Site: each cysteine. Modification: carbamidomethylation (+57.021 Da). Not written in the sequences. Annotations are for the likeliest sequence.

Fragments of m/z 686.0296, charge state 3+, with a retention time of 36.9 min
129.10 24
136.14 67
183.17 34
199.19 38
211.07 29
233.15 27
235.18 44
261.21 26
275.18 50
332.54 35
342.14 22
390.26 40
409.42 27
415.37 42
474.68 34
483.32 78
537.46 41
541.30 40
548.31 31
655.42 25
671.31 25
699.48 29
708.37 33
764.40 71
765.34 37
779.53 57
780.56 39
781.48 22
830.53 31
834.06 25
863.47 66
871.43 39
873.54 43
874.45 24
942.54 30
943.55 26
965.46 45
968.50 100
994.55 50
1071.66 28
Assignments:
275.18  y2
548.31  y5
764.40  y7
863.47  y8
537.46  y10^2
129.10  y1-H2O
765.34  y7 M+1
Best match: IGATVHAMTTPLVTDSEGKK (90%)
Elemental formula: C88H150N24O30S | Explained intensity: 20% | Source protein: Tyrosine--tRNA ligase (tyrS, A0QYR4) | Species: Mycolicibacterium smegmatis | Order not shown by the fragments: I1-T10, P11-L12, T14-D15, S16-G18

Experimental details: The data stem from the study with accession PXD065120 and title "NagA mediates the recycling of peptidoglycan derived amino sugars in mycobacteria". Species: Mycolicibacterium smegmatis. Sample details: material: whole cells; medium: Middlebrook 7H9; time: mid-exponential phase (OD600 0.8); genotype: wild type. The protease used was trypsin. Spectra from Orbitrap Fusion. MS2 resolution: low (0.5 m/z tolerance).